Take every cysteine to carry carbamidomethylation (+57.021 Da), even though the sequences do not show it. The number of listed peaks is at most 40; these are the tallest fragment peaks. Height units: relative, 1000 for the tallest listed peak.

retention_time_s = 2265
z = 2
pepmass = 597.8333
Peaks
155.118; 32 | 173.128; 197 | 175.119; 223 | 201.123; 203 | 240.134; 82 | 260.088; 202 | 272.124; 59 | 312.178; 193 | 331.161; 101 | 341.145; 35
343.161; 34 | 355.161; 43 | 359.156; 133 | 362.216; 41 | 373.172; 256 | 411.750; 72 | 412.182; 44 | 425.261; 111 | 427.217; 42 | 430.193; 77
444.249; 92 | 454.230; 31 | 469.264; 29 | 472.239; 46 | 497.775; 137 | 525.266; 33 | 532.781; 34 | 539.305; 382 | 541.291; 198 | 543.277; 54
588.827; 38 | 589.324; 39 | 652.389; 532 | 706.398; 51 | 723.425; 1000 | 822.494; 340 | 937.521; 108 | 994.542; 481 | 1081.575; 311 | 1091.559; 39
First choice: LSGDVALNIHR [secure]
Molecular formula: C51H87N17O16
Theoretical neutral mass: 1193.6517 Da
Species: Homo sapiens
Order taken from the database: none
Interpreted peaks:
175.119 y1
312.178 y2
425.261 y3
539.305 y4
652.389 y5
723.425 y6
362.216 y6++
822.494 y7
411.750 y7++
937.521 y8
469.264 y8++
994.542 y9
497.775 y9++
1081.575 y10
541.291 y10++
201.123 b2
373.172 b4
472.239 b5
543.277 b6
706.398 y6-NH3
532.781 y10-NH3++
240.134 b3-H2O
355.161 b4-H2O
454.230 b5-H2O
525.266 b6-H2O
173.128 a2
588.827 precursor-H2O++
589.324 precursor-NH3++
260.088 SGD internal
272.124 GDV internal
343.161 GDVA internal
359.156 SGDV internal

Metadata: Organism of origin: Homo sapiens. Fragmented by HCD.